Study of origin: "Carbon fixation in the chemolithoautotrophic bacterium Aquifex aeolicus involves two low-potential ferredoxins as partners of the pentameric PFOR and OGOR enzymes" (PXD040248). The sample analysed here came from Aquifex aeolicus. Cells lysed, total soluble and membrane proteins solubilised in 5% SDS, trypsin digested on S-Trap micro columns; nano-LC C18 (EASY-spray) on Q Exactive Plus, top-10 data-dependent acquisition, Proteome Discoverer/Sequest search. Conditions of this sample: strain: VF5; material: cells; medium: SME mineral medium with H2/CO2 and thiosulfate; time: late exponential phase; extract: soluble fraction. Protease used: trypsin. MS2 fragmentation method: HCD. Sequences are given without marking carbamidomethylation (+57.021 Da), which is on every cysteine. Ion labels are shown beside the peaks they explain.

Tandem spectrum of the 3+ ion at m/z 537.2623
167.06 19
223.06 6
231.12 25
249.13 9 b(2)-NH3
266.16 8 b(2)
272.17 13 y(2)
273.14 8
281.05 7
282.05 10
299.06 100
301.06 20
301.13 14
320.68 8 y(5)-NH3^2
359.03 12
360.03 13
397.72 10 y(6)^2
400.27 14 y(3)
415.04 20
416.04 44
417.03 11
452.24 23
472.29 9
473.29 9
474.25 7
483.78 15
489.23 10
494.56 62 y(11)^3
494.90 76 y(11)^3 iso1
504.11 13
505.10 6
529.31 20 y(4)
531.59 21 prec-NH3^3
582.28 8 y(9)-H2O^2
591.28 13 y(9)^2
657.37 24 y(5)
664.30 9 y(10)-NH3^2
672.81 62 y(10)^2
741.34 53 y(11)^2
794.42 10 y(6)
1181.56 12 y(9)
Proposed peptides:
* KHYEEEHQEKPR 0.99
Modifications: none
Share of listed intensity explained: 52%
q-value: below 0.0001
Organism: Aquifex aeolicus
Residues whose order the peaks leave open: P11-R12